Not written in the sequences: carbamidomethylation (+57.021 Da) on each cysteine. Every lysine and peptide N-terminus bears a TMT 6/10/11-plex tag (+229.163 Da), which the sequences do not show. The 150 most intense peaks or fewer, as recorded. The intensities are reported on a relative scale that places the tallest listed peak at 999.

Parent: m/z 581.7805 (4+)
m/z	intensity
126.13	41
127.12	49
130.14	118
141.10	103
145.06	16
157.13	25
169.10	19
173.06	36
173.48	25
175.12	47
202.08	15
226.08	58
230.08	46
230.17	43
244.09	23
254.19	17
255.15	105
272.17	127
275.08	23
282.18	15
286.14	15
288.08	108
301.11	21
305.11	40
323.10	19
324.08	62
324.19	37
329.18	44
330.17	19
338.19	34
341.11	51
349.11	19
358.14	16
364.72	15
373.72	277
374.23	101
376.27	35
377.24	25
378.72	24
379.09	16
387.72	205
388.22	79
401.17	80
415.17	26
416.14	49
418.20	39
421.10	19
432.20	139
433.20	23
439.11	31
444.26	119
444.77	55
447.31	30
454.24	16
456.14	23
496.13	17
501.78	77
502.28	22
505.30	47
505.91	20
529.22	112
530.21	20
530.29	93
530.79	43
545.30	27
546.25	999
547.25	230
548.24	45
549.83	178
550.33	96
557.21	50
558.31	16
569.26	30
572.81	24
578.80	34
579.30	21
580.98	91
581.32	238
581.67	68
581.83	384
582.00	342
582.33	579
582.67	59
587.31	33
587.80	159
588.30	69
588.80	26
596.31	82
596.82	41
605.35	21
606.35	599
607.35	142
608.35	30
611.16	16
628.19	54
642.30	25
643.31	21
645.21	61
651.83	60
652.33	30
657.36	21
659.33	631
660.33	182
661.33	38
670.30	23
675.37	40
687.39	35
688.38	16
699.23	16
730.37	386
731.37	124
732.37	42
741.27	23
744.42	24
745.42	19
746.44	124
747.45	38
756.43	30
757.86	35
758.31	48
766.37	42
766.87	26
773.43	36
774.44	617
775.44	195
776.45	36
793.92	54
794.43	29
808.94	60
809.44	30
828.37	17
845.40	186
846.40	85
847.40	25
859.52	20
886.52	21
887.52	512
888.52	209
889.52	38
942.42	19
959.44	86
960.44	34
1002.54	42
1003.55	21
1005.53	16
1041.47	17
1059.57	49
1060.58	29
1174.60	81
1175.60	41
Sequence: FQM[Oxidation]SVINGDQNDAINCPR (near certain, 99%)
Mods: oxidation on M3
Chemical formula: C93[13C]4H155N28[15N]O33S2
Calculated mass: 2323.0888 Da
Matched intensity: 44%
Backbone bonds with an ion: 10 of 17
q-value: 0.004
Measured neutral mass: 2323.093 Da
Ions assigned: 175.12 is y1, 272.17 is y2, 432.20 is y3, 546.25 is y4, 659.33 is y5, 330.17 is y5 2+, 730.37 is y6, 845.40 is y7, 959.44 is y8, 377.24 is b1, 505.30 is b2, 255.15 is y2-NH3, 415.17 is y3-NH3, 529.22 is y4-NH3, 642.30 is y5-NH3, 828.37 is y7-NH3, 942.42 is y8-NH3, 675.37 is b4-CH4SO, 774.44 is b5-CH4SO, 887.52 is b6-CH4SO, 301.11 is int. GDQ, 358.14 is int. DQN, 230.17 is whole tag, 126.13 is tag reporter, 127.12 is tag reporter, 130.14 is tag reporter, 433.20 is y3 isotope, 547.25 is y4 isotope, 660.33 is y5 isotope, 731.37 is y6 isotope, 732.37 is y6 2nd isotope, 775.44 is b5-CH4SO isotope, 776.45 is b5-CH4SO 2nd isotope, 846.40 is y7 isotope, 847.40 is y7 2nd isotope, 888.52 is b6-CH4SO isotope, 889.52 is b6-CH4SO 2nd isotope, 960.44 is y8 isotope

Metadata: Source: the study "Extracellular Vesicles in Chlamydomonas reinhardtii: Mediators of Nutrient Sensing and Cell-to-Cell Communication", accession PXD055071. Organism(s): Chlamydomonas reinhardtii. Recorded for this sample: material: extracellular vesicles from culture medium. Digestion was done with trypsin. Run on Orbitrap Fusion, fragmented with HCD.